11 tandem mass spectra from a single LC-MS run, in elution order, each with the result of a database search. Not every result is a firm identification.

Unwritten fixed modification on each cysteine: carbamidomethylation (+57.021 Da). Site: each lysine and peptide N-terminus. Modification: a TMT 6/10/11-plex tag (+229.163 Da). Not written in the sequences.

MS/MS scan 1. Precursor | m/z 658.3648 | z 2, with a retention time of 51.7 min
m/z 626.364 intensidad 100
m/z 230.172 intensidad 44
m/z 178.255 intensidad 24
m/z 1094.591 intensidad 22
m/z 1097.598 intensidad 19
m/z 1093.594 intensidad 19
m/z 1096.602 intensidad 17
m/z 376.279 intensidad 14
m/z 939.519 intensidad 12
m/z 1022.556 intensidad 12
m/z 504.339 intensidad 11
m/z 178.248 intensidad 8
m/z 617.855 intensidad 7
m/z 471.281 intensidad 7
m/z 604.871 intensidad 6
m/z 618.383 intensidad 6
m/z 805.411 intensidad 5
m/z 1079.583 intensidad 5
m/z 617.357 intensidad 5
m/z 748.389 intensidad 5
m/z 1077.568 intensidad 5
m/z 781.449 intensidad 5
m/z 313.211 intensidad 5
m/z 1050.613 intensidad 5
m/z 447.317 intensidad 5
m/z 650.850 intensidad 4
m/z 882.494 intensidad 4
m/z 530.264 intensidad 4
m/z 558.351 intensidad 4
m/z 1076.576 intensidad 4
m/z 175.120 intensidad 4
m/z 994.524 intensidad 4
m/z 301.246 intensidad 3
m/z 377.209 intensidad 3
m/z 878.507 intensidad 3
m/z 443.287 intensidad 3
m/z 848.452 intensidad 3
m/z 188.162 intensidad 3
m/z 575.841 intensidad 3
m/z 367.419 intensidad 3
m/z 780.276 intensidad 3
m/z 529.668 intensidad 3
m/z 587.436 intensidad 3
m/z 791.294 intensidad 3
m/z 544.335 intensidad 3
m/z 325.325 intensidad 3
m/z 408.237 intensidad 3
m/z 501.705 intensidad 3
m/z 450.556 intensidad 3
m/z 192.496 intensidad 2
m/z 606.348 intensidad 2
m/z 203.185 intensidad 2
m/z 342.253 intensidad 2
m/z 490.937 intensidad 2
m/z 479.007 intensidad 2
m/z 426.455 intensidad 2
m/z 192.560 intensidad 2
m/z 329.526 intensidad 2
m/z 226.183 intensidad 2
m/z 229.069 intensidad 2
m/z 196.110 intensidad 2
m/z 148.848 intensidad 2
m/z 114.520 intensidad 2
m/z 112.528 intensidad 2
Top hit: M(ox)GTYNGAK
Estimated confidence: fairly confident
Lower-ranked matches: none close
Explained peaks: intact tag (230.172), y1 (376.279), b1 (377.209), y2 (447.317), b3-64 (471.281), y3 (504.339), y4 (618.383), precursor-64^2 (626.364), b5-64 (748.389), y5 (781.449), b6-64 (805.411), y6 (882.494), y7 (939.519)

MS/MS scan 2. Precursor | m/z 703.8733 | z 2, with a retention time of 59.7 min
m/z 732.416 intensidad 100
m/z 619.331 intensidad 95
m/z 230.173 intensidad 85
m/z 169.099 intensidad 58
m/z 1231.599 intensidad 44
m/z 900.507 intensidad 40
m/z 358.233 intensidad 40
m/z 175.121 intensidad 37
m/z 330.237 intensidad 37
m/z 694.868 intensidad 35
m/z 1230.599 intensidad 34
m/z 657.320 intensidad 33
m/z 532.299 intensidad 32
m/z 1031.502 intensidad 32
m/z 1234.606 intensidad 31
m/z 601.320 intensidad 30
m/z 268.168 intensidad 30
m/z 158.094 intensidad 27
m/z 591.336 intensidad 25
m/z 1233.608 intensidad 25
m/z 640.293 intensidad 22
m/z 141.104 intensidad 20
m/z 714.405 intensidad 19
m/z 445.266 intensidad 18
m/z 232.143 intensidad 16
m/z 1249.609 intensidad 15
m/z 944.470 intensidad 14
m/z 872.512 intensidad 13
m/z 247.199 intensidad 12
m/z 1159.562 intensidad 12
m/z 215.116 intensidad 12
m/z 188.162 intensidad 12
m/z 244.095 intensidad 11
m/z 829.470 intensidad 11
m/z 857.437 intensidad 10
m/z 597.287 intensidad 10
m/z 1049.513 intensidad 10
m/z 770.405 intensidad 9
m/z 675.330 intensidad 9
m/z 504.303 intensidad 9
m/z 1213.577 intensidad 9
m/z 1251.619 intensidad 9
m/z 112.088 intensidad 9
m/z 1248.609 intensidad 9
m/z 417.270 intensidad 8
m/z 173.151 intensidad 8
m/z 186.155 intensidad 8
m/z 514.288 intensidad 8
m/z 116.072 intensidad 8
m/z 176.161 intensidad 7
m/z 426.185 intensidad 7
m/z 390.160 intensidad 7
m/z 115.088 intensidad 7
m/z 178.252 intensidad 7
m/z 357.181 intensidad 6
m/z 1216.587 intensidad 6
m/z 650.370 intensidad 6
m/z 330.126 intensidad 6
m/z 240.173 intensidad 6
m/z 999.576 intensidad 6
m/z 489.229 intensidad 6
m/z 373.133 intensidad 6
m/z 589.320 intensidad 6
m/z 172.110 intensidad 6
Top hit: no peptide assigned

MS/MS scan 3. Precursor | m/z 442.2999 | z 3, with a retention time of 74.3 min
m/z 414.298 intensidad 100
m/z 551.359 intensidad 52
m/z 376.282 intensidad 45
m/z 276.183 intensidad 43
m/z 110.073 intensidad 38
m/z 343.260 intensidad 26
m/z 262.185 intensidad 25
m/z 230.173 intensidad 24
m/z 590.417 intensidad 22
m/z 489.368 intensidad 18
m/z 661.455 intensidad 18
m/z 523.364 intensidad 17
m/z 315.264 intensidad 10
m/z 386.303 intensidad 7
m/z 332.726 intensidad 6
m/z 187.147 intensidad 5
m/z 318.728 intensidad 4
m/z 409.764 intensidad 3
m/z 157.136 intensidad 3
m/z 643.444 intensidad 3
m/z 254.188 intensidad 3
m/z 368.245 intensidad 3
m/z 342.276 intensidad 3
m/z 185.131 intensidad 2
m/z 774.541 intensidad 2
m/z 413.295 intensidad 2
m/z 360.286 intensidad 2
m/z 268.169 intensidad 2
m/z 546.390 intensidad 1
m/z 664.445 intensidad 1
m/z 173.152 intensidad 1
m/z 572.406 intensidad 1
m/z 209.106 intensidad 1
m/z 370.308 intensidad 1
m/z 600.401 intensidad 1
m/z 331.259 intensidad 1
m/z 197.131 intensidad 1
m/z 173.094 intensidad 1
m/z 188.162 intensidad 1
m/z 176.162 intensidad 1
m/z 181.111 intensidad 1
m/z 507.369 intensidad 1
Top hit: IAHLATIK
Estimated confidence: confident
Lower-ranked matches: none close
Explained peaks: imm H (110.073), internal LA-28 (157.136), internal AT (173.094), internal AH-28 (181.111), internal LA (185.131), internal AH (209.106), intact tag (230.173), b3^2 (276.183), a1 (315.264), b4^2 (332.726), b1 (343.260), b5^2 (368.245), y1 (376.282), a2 (386.303), b6-18^2 (409.764), b2 (414.298), y2 (489.368), a3 (523.364), b3 (551.359), y3-18 (572.406), y3 (590.417), y4-18 (643.444), y4 (661.455), b4 (664.445), y5 (774.541)

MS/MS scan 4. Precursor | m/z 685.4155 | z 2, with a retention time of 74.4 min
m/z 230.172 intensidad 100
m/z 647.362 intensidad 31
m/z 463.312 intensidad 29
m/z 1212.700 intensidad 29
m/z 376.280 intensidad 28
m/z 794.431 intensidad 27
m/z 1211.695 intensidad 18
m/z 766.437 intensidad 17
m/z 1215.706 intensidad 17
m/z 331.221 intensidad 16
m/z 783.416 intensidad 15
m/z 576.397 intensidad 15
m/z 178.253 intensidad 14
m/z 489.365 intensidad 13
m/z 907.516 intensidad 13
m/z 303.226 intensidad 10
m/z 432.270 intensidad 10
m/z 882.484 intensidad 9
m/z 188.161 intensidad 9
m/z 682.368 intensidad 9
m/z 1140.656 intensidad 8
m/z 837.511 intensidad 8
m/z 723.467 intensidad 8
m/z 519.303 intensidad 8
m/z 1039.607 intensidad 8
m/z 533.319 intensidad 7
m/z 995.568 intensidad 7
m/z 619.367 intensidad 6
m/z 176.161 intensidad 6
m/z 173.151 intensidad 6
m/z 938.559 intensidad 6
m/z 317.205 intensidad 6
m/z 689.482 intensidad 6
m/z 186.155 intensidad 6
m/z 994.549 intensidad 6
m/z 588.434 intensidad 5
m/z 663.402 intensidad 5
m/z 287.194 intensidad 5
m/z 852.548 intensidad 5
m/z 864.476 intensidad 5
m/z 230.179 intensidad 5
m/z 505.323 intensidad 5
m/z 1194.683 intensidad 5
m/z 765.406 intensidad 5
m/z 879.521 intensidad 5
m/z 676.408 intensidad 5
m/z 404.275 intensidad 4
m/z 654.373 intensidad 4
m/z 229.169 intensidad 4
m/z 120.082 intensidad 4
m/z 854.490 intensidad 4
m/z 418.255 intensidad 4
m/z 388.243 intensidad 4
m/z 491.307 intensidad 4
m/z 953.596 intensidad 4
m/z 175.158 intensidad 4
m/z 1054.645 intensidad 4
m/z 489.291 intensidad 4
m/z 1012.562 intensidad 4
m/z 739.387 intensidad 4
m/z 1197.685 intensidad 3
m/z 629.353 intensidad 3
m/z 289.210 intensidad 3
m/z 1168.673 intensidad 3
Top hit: TTTNFISK
Estimated confidence: confident
Lower-ranked matches: none close
Explained peaks: imm F (120.082), intact tag (230.172), a1 (303.226), b1 (331.221), y1 (376.280), a2 (404.275), b2 (432.270), y2 (463.312), a3 (505.323), b3 (533.319), y3 (576.397), a4 (619.367), b4-18 (629.353), b4 (647.362), precursor-18^2 (676.408), y4 (723.467), a5 (766.437), b5 (794.431), y5 (837.511), a6 (879.521), b6 (907.516), y6 (938.559), b7 (994.549), y7 (1039.607)

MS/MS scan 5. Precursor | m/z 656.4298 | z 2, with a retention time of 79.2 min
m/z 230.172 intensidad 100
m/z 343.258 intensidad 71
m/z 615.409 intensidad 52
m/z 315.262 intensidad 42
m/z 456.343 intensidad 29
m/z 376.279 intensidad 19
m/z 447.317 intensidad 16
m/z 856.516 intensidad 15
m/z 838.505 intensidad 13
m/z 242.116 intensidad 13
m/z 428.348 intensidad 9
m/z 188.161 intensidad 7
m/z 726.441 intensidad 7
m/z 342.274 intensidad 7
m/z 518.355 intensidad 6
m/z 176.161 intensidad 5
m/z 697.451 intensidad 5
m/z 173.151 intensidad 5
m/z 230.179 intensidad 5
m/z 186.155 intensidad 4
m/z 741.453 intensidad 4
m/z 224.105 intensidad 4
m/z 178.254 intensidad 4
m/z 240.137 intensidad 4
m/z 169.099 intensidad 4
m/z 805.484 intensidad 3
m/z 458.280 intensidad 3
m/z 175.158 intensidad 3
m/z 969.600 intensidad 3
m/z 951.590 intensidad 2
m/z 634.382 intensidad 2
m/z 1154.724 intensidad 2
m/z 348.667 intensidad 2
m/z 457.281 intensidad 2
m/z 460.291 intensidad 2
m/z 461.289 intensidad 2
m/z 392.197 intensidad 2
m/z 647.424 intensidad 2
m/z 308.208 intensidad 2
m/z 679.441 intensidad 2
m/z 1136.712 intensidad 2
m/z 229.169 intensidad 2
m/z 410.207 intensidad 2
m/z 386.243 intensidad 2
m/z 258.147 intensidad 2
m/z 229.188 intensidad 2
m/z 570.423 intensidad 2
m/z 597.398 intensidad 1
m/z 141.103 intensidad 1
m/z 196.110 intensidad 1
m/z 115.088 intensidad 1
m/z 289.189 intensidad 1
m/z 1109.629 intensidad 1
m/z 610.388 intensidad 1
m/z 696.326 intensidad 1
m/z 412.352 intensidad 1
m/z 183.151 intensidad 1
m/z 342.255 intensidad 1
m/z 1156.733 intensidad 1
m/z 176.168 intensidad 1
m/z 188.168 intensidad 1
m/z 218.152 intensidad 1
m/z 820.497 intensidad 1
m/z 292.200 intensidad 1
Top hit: LLP(ox)QPAAK
Estimated confidence: leaning
Lower-ranked matches: none close
Explained peaks: internal PA-28 (141.103), internal PA (169.099), intact tag (230.172), internal PAA (240.137), internal P(ox)Q (242.116), y4^2 (308.208), a1 (315.262), b1 (343.258), y1 (376.279), internal P(ox)QPA (410.207), a2 (428.348), y2 (447.317), b2 (456.343), y3 (518.355), y4-18 (597.398), y4 (615.409), precursor-18^2 (647.424), b4-18 (679.441), b4 (697.451), y5-17 (726.441), y6 (856.516), y7 (969.600)

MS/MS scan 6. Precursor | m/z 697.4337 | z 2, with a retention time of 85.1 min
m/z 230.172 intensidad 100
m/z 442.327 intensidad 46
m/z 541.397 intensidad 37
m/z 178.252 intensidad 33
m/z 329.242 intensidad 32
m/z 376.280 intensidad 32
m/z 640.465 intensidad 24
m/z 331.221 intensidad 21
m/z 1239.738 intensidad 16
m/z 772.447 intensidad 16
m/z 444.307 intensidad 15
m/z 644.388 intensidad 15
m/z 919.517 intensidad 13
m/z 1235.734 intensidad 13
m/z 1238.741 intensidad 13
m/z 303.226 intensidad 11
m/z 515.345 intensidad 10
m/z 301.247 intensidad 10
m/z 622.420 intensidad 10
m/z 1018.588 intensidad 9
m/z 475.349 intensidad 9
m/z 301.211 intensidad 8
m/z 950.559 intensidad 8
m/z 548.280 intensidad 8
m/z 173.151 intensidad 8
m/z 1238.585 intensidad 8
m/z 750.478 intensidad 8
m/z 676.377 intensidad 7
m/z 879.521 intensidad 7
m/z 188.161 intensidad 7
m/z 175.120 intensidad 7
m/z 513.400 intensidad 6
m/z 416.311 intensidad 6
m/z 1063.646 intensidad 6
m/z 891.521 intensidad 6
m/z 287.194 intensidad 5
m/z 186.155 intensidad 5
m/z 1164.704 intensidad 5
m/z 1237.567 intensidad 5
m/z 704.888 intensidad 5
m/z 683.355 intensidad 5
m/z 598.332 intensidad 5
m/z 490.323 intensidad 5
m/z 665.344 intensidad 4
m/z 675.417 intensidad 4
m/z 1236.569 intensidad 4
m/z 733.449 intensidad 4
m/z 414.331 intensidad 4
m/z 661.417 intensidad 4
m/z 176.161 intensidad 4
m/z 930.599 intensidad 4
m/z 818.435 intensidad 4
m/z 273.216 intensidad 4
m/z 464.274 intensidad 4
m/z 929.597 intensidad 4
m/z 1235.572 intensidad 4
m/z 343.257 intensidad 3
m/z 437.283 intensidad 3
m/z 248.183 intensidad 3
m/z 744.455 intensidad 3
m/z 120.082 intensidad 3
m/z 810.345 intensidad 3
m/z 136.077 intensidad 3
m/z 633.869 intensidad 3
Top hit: TIAQ(deam)QFVK
Estimated confidence: confident
Lower-ranked matches: none close
Explained peaks: imm F (120.082), intact tag (230.172), a1 (303.226), b1 (331.221), y1 (376.280), a2 (416.311), b2 (444.307), y2 (475.349), b3 (515.345), y3 (622.420), b4 (644.388), y4-17 (733.449), a5 (744.455), y4 (750.478), b5 (772.447), y5 (879.521), a6 (891.521), b6 (919.517), y6 (950.559), b7 (1018.588), y7 (1063.646)

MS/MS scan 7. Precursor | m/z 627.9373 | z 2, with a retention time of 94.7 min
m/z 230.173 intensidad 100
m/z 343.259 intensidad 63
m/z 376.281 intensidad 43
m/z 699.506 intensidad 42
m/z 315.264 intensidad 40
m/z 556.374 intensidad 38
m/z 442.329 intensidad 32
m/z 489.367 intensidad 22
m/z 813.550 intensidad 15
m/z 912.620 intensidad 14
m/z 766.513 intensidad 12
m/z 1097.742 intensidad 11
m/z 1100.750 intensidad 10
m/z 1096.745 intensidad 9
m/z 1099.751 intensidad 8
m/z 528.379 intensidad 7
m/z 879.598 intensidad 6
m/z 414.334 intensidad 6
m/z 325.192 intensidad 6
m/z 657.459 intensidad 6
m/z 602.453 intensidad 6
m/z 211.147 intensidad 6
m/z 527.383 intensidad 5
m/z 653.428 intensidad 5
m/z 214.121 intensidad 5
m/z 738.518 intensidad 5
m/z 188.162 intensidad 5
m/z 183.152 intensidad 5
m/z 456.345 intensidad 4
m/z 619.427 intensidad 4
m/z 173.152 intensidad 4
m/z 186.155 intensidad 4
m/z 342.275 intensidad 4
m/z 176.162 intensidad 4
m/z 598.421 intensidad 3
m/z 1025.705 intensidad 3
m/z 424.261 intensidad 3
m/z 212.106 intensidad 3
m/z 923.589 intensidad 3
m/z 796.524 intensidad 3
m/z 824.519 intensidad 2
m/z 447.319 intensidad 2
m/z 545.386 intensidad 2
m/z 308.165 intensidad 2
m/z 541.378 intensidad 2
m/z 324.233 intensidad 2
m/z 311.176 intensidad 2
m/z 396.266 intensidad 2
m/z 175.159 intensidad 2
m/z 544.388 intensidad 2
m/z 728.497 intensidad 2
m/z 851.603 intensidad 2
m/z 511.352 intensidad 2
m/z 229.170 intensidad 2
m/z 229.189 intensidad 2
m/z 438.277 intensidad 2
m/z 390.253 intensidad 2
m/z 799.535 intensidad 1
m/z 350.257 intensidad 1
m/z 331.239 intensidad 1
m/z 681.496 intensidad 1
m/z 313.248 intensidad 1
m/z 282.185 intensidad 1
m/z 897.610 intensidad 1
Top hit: LLAAPLAK
Estimated confidence: fairly confident
Lower-ranked matches: none close
Explained peaks: intact tag (230.173), internal APL (282.185), a1 (315.264), b1 (343.259), y1 (376.281), y2 (447.319), b2 (456.345), b3 (527.383), b4 (598.421), precursor-17^2 (619.427), y4 (657.459), y5 (728.497), y6 (799.535), a7 (851.603), b7 (879.598), y7 (912.620)
Likely co-fragmented peptide: IVNPLIK, charge 2, m/z 627.93; its peaks: b2 (442.329), y2 (489.367), b3 (556.374), y3 (602.453), b4 (653.428), y4 (699.506), b5 (766.513), y5 (813.550)

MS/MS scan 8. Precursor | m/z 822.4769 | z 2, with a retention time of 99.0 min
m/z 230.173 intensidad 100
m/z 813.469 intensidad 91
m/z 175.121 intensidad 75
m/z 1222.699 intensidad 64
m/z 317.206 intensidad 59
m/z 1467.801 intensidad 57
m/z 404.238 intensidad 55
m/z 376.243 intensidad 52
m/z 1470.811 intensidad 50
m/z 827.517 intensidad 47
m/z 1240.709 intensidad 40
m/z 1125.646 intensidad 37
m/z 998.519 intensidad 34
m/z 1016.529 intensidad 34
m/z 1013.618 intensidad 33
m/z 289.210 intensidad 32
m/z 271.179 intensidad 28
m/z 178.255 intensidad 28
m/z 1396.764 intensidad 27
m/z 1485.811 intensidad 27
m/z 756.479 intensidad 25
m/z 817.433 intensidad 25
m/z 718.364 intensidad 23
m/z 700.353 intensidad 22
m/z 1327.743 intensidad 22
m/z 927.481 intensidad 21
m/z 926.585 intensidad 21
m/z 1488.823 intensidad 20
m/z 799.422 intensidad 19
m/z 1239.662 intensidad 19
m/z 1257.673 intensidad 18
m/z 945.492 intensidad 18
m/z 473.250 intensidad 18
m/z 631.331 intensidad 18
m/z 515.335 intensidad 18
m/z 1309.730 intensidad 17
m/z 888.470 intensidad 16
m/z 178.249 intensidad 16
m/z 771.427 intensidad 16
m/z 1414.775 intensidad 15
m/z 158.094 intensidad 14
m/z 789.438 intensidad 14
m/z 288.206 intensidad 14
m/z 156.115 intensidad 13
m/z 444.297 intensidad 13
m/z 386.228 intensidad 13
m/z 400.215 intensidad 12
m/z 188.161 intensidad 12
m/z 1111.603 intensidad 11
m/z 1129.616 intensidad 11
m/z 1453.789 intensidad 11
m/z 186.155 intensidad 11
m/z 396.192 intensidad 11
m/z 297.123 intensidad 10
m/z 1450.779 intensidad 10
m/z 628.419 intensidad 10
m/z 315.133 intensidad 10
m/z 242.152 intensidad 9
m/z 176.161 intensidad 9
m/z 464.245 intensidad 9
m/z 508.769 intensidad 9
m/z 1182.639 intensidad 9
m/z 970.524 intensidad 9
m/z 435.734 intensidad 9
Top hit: SSP(ox)NSVAGALAGVLR
Estimated confidence: leaning
Lower-ranked matches: none close
Explained peaks: y1-17 (158.094), y1 (175.121), intact tag (230.173), internal GAL (242.152), y2-17 (271.179), y2 (288.206), a1 (289.210), internal SP(ox)N-18 (297.123), internal SP(ox)N (315.133), b1 (317.206), a2 (376.243), b2-18 (386.228), b2 (404.238), y4 (444.297), y5 (515.335), y6 (628.419), b4 (631.331), b5-18 (700.353), b5 (718.364), y8 (756.479), a6 (789.438), b6-18 (799.422), precursor-18^2 (813.469), b6 (817.433), y9 (827.517), b7 (888.470), y10 (926.585), b8-18 (927.481), b8 (945.492), b9-18 (998.519), y11 (1013.618), b9 (1016.529), b10-18 (1111.603), b10 (1129.616), b11-18 (1182.639), y13-18 (1222.699), b12-18 (1239.662), y13 (1240.709), b12 (1257.673), y14-18 (1309.730), y14 (1327.743)

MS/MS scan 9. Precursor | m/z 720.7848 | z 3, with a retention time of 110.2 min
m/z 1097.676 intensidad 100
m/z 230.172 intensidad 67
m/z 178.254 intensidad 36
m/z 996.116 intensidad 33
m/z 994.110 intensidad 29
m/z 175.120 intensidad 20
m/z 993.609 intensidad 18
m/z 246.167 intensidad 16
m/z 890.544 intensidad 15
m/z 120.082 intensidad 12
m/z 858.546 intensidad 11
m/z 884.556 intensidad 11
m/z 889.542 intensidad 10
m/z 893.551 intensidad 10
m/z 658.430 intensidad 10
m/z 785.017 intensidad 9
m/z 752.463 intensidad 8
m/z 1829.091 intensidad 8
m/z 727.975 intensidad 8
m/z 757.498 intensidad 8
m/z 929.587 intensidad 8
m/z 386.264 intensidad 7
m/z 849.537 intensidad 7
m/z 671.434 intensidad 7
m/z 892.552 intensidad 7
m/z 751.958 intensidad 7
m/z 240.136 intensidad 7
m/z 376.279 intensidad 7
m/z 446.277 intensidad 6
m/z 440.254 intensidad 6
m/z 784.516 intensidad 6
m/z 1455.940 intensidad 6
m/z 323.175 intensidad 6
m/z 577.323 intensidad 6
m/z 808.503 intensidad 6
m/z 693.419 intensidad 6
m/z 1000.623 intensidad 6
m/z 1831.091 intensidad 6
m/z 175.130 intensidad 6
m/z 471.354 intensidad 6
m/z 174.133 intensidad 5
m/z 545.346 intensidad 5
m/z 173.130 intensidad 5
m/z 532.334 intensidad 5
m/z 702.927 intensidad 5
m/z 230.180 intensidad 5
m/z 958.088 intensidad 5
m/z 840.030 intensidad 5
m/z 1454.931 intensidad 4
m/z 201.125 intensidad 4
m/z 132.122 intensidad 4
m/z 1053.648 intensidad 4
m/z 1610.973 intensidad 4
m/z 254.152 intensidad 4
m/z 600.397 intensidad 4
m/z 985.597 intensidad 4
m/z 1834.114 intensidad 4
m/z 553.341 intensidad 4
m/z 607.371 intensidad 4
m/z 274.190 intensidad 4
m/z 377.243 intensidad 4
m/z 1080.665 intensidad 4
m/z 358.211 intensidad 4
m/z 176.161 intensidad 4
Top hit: unknown

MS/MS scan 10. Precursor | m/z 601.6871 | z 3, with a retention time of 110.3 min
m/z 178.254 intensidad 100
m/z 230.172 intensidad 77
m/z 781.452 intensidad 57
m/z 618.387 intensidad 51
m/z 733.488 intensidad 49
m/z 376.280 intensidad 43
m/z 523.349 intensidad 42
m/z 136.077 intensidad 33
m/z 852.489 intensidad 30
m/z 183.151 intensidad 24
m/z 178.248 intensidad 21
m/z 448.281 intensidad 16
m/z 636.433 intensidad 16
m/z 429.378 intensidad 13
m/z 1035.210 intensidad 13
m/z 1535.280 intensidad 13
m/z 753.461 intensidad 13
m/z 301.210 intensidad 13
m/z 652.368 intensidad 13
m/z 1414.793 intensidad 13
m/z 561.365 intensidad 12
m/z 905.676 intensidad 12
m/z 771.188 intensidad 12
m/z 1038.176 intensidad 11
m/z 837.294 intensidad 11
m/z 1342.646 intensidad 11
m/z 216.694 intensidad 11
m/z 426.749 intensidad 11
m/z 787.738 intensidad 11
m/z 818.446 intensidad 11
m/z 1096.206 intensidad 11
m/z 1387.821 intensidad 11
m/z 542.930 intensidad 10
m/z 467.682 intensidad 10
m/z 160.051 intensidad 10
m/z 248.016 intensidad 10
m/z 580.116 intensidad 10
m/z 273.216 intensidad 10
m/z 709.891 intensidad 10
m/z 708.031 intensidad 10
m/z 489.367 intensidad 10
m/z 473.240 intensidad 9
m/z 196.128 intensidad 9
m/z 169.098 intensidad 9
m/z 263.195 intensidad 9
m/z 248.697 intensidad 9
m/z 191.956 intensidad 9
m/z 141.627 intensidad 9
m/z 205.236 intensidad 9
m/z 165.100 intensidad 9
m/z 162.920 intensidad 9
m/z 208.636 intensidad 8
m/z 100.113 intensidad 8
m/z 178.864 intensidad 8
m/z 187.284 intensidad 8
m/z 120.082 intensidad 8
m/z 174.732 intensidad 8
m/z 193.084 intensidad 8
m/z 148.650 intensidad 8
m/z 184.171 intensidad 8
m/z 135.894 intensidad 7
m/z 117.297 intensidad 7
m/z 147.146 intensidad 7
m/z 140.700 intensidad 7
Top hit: AFIGYAM(ox)APLFK
Estimated confidence: confident
Lower-ranked matches: none close
Explained peaks: imm F (120.082), imm Y (136.077), intact tag (230.172), a1 (273.216), b1 (301.210), y1 (376.280), b2 (448.281), y2 (523.349), b3 (561.365), b4 (618.387), y3 (636.433), y4 (733.488), a5 (753.461), b5 (781.452), b6 (852.489)

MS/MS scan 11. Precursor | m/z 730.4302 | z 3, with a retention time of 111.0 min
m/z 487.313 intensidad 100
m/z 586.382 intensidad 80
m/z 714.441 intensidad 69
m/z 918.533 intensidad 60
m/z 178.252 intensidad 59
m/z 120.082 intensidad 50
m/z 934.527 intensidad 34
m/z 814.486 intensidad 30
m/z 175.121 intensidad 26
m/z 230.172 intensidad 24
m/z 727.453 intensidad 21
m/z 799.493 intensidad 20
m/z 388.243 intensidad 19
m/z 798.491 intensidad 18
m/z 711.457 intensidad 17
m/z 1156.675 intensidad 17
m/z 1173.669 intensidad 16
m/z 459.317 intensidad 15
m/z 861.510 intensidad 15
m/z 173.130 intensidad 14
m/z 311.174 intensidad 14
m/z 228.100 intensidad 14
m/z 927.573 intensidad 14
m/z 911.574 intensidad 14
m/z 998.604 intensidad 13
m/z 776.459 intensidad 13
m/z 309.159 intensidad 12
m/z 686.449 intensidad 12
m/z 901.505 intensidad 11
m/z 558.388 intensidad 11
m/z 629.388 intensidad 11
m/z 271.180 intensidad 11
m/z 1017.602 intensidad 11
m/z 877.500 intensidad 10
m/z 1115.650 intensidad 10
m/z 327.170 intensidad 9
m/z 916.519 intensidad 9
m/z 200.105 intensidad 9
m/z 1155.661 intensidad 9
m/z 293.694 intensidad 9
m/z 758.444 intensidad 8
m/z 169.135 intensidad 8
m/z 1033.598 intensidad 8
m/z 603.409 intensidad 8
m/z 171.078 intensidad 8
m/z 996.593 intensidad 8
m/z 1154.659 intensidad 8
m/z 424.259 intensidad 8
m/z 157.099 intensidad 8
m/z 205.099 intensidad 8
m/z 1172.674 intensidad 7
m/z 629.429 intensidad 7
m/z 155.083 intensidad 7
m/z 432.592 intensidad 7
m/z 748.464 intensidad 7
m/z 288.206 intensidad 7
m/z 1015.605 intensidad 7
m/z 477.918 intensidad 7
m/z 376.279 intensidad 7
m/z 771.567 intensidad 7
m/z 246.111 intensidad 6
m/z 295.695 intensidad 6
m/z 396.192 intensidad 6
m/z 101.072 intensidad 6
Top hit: TGVVQFGVGTSISP(ox)VNIIR
Estimated confidence: tentative
Lower-ranked matches: none close
Explained peaks: imm Q (101.072), imm F (120.082), internal GV (157.099), y1 (175.121), internal FG (205.099), internal GTS-18 (228.100), intact tag (230.172), internal GTS (246.111), y2-17 (271.180), y2 (288.206), internal P(ox)VN (327.170), b2 (388.243), a3 (459.317), b3 (487.313), a4 (558.388), b4 (586.382), a5 (686.449), b5 (714.441), y6 (727.453), y7 (814.486), b6 (861.510), b7 (918.533), y8 (927.573), y9-18 (996.593), b8 (1017.602), y10 (1115.650), y11-18 (1154.659), y11-18 13C (1155.661), y11 (1172.674)

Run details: The sample is from Desulfitobacterium hafniense DCB-2. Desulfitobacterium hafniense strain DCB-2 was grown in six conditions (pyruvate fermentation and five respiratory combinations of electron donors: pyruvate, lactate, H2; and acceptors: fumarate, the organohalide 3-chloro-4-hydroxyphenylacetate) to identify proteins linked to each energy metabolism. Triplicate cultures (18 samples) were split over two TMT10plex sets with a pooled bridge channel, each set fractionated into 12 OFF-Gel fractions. Sample conditions: strain: DCB-2; material: cells; extract: OFF-Gel peptide fraction; fraction: 12. The protease used was trypsin. MS instrument: Orbitrap Fusion Lumos | fragmentation: HCD.